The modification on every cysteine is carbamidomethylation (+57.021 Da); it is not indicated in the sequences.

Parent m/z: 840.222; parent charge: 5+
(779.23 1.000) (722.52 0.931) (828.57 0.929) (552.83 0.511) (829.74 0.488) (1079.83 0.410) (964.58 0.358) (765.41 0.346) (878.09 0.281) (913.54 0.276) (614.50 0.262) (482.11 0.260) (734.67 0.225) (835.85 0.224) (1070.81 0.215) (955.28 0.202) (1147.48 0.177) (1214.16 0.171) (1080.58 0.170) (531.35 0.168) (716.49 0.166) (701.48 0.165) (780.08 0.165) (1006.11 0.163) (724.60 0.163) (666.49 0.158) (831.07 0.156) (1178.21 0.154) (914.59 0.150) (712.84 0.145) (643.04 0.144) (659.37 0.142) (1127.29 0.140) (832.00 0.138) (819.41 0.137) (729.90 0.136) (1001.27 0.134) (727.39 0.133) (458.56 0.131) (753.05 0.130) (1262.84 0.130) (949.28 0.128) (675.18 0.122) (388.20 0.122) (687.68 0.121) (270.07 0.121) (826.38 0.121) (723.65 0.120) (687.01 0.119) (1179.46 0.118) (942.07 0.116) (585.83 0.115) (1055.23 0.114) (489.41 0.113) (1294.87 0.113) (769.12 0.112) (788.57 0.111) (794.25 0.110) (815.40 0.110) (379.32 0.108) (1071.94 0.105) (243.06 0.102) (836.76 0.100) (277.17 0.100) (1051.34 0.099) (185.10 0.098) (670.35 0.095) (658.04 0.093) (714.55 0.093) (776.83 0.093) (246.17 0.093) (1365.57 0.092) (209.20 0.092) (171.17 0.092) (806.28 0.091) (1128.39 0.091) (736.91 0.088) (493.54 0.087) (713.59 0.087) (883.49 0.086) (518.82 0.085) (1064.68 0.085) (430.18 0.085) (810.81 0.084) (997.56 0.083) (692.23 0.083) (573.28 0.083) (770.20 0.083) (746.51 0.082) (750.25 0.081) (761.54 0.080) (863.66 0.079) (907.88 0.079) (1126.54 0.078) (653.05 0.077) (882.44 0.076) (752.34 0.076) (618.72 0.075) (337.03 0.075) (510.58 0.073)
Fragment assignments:
m/z 209.20: b2+
m/z 277.17: b6++
m/z 687.01: b13++
m/z 722.52: b14++
m/z 779.23: b15++
m/z 828.57: b16++
m/z 878.09: b17++
m/z 882.44: y7+
m/z 907.88: y15++
m/z 1079.83: y19++
m/z 1126.54: b11-NH3+
Suggested sequence: AHGSSLFTRGETQALVVATLGTGEDEQFIDALEGTYKER
Estimated probability: 90%
Cleavages seen: 10 of 38
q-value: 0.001
Stretches of unproven order: A1-H2, G3-L6, F7-Q13, A18-L20, G21-E24, D25-L32, E33-R39

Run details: The origin of the sample is Methylorubrum extorquens PA1. Sample conditions: strain: PA1; material: bacterial cells. Digestion enzyme: trypsin. How were the spectra acquired? On Orbitrap Fusion, using HCD. MS2 resolution: low (0.5 m/z tolerance).